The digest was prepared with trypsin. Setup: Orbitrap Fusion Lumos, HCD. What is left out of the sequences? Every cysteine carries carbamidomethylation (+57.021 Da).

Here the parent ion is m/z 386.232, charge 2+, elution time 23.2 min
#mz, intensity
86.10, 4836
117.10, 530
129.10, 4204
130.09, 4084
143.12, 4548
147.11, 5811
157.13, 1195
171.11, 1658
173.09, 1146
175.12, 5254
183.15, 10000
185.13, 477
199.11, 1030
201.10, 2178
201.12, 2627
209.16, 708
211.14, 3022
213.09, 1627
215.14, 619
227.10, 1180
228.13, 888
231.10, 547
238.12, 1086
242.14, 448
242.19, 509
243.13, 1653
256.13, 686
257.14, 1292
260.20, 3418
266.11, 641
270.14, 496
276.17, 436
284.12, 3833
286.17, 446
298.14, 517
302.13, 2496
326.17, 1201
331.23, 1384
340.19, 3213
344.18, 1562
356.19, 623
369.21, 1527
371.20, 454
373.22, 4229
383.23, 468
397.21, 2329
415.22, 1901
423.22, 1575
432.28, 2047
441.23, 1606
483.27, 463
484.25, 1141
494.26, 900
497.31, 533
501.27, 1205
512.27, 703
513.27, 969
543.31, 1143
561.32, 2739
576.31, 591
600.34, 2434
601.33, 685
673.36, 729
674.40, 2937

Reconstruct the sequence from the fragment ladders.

The precursor's neutral mass is 770.449 Da, given m/z 386.232 and charge 2+.

The y ions, taken from the C-terminus, build up from water plus a proton (19.018):
y1 147.11: +128.09 = K
y2 260.20: +113.09 = L/I
y3 331.23: +71.03 = A
y4 432.28: +101.05 = T
y5 561.32: +129.04 = E
y6 674.40: +113.08 = L/I
MH+ - last y ion: 97.06 = P

Reading from the N-terminal end, the b series starts at a proton (1.007):
b2 211.14: +210.13 = a mass that would fit L/I + P
b3 340.19: +129.05 = E
b4 441.23: +101.04 = T
b5 512.27: +71.04 = A
MH+ - H2O - last b ion: 241.18 = a mass that would fit K + L/I

matched_peptide = PIETAIK; calculated_mass = 770.454 Da. Note that the steps do not separate L from I.

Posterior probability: 0.99
Peak annotations:
ion	m/z
L/I immonium	86.10
y1-H2O	129.10
y1-NH3	130.09
y1	147.11
internal-AI-CO	157.13
internal-TA	173.09
a2	183.15
internal-AI	185.13
b2	211.14
internal-ET-H2O	213.09
internal-IE-CO	215.14
internal-ET	231.10
y2-H2O	242.19
internal-IE	243.13
y2	260.20
internal-ETA-H2O	284.12
internal-TAI	286.17
internal-ETA	302.13
internal-IET-H2O	326.17
y3	331.23
b3	340.19
internal-IET	344.18
internal-IETA	415.22
b4-H2O	423.22
y4	432.28
b4	441.23
b5-H2O	494.26
b5	512.27
y5-H2O	543.31
y5	561.32
y6	674.40